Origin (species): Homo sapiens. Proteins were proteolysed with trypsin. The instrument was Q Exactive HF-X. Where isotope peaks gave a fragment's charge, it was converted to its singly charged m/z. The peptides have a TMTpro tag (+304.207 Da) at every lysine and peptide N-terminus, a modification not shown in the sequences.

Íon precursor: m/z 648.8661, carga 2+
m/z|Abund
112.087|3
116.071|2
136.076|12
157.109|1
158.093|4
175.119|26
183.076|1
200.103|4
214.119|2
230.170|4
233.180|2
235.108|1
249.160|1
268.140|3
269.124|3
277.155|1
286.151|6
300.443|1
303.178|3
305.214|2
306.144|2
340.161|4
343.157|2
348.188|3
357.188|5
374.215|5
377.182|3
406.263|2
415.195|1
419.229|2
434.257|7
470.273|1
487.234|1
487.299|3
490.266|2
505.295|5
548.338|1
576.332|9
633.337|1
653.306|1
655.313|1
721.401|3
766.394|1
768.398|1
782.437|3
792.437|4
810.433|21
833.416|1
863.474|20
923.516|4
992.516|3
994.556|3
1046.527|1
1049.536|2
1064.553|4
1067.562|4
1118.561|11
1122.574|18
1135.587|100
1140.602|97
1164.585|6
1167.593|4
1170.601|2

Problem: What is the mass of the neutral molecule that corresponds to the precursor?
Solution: 1295.718 Da, calculated as (m/z − 1.00728) × 2.

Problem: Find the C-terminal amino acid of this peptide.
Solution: That is arginine (R).

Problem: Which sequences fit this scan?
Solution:
1. EAAAYIAQR (prob. 99%)

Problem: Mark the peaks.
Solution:
| m/z | ion |
|---|---|
| 175.12 | y1 |
| 810.43 | b5 |
| 863.47 | y8 |
| 136.08 | imm Y |
| 576.33 | b3 |
| 434.26 | b1 |
| 286.15 | y2-NH3 |
| 374.22 | y3 |
| 357.19 | y3-NH3 |
| 505.30 | b2 |
| 923.52 | b6 |
| 158.09 | y1-NH3 |
| 792.44 | y7 |
| 721.40 | y6 |
| 487.30 | y4 |
| 782.44 | a5 |
| 994.56 | b7 |
| 377.18 | internal AAAY |
| 112.09 | imm R-NH3 |
| 303.18 | y2 |
| 419.23 | internal AAYI |
| 406.26 | a1 |
| 214.12 | internal AAA |
| 306.14 | internal AAY |
| 305.21 | whole tag |
| 470.27 | y4-NH3 |
| 633.34 | y5-NH3 |
| 157.11 | y1-H2O |
| 548.34 | a3 |

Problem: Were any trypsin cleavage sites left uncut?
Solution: The peptide contains none.

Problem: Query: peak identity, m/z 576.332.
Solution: The m/z 576.332 peak is b3, meaning the first 3 residues (EAA), charge 1+.

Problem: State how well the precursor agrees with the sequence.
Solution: That is an error of +1.4 ppm, since the calculated m/z is 648.8652.

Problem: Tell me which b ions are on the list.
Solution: b1, b2, b3, b5, b6 and b7.